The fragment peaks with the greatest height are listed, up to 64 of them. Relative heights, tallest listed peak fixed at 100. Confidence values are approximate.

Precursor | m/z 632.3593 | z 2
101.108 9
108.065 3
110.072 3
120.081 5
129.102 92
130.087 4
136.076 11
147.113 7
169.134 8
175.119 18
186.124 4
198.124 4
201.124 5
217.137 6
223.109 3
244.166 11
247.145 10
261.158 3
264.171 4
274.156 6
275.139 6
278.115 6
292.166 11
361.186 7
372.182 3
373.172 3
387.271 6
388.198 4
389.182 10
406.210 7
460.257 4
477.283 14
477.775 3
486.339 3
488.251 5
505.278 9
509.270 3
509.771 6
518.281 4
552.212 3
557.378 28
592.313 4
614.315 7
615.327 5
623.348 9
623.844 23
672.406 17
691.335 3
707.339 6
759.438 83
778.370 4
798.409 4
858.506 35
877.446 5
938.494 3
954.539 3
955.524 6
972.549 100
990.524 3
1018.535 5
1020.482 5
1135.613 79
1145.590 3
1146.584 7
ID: KYNVSDAVLVR
Confidence: 0.99
Lower-ranked matches: n/a
Modifications: none | Monoisotopic mass: 1262.6983 Da | Explained intensity: 69% | Cleavages seen: 10 of 10 | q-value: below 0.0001 | Protein: Molybdenum cofactor biosynthesis protein:MoeA N-terminal region, domain I and II:MoeA C-terminal, domain IV (MMP0545, Q6LZS8) | Position in protein: 460-470 | Precursor neutral mass: 1262.704 Da
Fragment matches:
101.108 9 a1
108.065 3 ?
110.072 3 ?
120.081 5 ?
129.102 92 ?
130.087 4 ?
136.076 11 imm Y
147.113 7 ?
169.134 8 ?
175.119 18 y1
186.124 4 ?
198.124 4 ?
201.124 5 ?
217.137 6 ?
223.109 3 ?
244.166 11 ?
247.145 10 ?
261.158 3 ?
264.171 4 a2
274.156 6 b2-H2O
275.139 6 b2-NH3
278.115 6 int(YN)
292.166 11 b2
361.186 7 ?
372.182 3 ?
373.172 3 int(VSDA)
387.271 6 y3
388.198 4 b3-H2O
389.182 10 b3-NH3
406.210 7 b3
460.257 4 ?
477.283 14 a4
477.775 3 y9-H2O++
486.339 3 y4
488.251 5 b4-NH3
505.278 9 b4
509.270 3 ?
509.771 6 ?
518.281 4 ?
552.212 3 ?
557.378 28 y5
592.313 4 b5
614.315 7 ?
615.327 5 ?
623.348 9 prec-H2O++
623.844 23 prec-NH3++
672.406 17 y6
691.335 3 ?
707.339 6 b6
759.438 83 y7
778.370 4 b7
798.409 4 ?
858.506 35 y8
877.446 5 b8
938.494 3 ?
954.539 3 y9-H2O
955.524 6 y9-NH3
972.549 100 y9
990.524 3 b9
1018.535 5 ?
1020.482 5 ?
1135.613 79 y10
1145.590 3 ?
1146.584 7 ?

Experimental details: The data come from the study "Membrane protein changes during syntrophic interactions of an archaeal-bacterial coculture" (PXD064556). Species listed for the study: Nitratidesulfovibrio vulgaris str. Hildenborough and Methanococcus maripaludis S2. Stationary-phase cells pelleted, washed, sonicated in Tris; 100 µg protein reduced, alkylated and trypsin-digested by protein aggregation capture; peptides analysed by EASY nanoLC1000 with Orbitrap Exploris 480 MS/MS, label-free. Digestion: trypsin. Acquisition: HCD on Orbitrap Exploris 480.